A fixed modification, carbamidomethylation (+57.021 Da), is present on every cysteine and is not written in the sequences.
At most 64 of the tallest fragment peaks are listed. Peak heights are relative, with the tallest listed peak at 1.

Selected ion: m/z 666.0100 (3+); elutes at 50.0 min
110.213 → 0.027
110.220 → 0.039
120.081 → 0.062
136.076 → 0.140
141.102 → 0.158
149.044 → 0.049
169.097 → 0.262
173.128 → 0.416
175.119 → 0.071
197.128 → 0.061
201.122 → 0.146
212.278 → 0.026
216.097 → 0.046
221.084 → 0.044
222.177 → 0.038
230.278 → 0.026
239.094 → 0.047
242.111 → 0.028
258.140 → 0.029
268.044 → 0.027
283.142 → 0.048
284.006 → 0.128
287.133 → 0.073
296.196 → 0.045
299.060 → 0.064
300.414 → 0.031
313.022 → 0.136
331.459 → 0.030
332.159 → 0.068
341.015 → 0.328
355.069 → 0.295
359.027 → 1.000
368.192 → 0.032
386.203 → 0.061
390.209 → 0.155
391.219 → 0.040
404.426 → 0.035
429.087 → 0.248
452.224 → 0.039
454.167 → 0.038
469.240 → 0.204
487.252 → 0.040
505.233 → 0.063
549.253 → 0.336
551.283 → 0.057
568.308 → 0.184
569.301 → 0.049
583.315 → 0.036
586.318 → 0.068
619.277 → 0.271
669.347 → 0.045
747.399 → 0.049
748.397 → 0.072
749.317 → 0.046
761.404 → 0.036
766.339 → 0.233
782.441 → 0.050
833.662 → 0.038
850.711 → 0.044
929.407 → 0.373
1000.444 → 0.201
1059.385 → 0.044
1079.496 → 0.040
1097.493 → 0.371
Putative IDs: {"TAKN[Deamidated]AVITVPAYFNDSQR": "near certain"}
Mods: deamidation on N4 | Molecular formula: C88H138N24O29 | Theoretical neutral mass: 1995.0062 Da | Share of listed intensity explained: 40% | Protein: Stress-70 protein, mitochondrial (HSPA9, P38646) | Protein positions: 185-202 | Neutral mass: 1995.008 Da
Interpreted peaks: [(120.081, "immonium F"), (136.076, "immonium Y"), (175.119, "y1"), (332.159, "internal PAY"), (386.203, "internal AKN[Deamidated]A"), (390.209, "y3"), (469.240, "b5-H2O"), (487.252, "b5"), (505.233, "y4"), (549.253, "y9²⁺"), (568.308, "b6-H2O"), (586.318, "b6"), (619.277, "y5"), (749.317, "y6-NH3"), (766.339, "y6"), (782.441, "b8-H2O"), (929.407, "y7"), (1000.444, "y8"), (1079.496, "y9-H2O"), (1097.493, "y9")]

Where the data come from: The sample was taken from Homo sapiens. The fragmentation method was HCD.